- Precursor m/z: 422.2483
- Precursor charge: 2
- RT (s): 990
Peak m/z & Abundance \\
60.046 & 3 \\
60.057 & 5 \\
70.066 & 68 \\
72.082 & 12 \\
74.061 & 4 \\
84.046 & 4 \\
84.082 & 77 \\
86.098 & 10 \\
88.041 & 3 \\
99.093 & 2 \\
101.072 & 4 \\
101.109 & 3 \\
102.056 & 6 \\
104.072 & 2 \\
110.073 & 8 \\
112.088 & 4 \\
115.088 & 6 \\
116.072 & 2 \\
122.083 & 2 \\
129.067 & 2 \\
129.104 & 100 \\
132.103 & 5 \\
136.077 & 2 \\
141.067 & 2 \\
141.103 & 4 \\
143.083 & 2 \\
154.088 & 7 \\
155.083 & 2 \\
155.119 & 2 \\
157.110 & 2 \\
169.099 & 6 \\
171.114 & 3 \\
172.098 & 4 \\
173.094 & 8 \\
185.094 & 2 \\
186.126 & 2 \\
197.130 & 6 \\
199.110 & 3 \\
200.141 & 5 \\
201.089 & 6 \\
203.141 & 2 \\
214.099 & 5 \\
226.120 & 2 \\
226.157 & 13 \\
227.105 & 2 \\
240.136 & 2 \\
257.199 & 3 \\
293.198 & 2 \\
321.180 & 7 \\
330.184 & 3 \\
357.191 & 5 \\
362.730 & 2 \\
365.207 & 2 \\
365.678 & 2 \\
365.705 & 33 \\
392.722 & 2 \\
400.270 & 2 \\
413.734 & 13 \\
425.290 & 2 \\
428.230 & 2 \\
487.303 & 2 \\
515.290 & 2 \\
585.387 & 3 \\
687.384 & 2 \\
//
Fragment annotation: [(84.046, "E-H2O immonium"), (86.098, "L/I immonium"), (102.056, "E immonium"), (112.088, "R-NH3 immonium"), (132.103, "y1"), (203.141, "y2"), (321.180, "b6²⁺"), (357.191, "b3"), (413.734, "prec-NH3²⁺"), (428.230, "b4"), (487.303, "y5"), (687.384, "y7")]
Best hit: RAEAGRAL 0.85
Mods: none
Calculated mass: 842.4722 Da
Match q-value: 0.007
From protein: Ubiquitin-conjugating enzyme E2 S (UBE2S, Q16763)
Measured neutral mass: 842.482 Da
Order not fixed by the main ion series: A2-E3, G5-R6

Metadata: Species: Homo sapiens. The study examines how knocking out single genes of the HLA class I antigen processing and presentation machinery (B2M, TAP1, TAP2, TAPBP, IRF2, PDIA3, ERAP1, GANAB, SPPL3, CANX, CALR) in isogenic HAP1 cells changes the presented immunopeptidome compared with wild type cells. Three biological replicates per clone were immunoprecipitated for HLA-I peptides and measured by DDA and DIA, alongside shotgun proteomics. Experimental condition: strain: HAP1; material: cultured cells; extract: HLA class I immunopeptides (W6/32 immunoprecipitation). A protease was not used on the sample before the peptides were measured. MS2 spectra: HCD, acquired on Q Exactive HF.